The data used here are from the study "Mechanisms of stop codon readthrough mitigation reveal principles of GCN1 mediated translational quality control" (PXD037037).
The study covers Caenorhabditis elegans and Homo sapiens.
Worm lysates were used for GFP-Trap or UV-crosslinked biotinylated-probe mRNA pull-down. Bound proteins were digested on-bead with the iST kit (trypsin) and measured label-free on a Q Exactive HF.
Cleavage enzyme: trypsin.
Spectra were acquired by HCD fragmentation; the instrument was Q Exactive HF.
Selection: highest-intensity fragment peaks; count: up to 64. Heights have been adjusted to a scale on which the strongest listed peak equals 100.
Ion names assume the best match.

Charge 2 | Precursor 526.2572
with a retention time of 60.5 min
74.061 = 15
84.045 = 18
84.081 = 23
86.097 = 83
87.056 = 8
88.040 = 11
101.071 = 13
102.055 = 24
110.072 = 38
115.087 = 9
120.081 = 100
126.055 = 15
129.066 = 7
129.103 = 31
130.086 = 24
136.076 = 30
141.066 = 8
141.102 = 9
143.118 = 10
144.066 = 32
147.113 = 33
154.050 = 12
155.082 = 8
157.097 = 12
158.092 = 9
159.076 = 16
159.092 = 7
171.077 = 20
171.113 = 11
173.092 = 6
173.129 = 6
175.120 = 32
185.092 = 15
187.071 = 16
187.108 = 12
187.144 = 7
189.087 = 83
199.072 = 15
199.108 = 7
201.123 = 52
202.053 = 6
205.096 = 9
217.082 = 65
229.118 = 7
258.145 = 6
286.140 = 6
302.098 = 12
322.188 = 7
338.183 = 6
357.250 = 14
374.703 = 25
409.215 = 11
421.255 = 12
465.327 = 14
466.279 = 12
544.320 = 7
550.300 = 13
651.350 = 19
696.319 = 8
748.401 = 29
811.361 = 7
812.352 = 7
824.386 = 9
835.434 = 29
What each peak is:
m/z 120.081: imm. F
m/z 189.087: a2
m/z 217.082: b2
m/z 175.120: y1
m/z 835.434: y7
m/z 748.401: y6
m/z 374.703: y6^2
m/z 102.055: imm. E
m/z 651.350: y5
m/z 84.045: imm. E-H2O
m/z 199.072: b2-H2O
m/z 74.061: imm. T
m/z 550.300: y4
m/z 421.255: y3
m/z 409.215: y7-H2O^2
m/z 158.092: y1-NH3
m/z 286.140: internal-SPT
Candidate peptides: {"SESPTEFVR": "99%"}
Modifications: none
Error: +1.6 ppm
From protein: Rho-GAP domain-containing protein (srgp-1, Q19370)
Location: 627-635
Order not shown by the fragments: S1-E2, F7-V8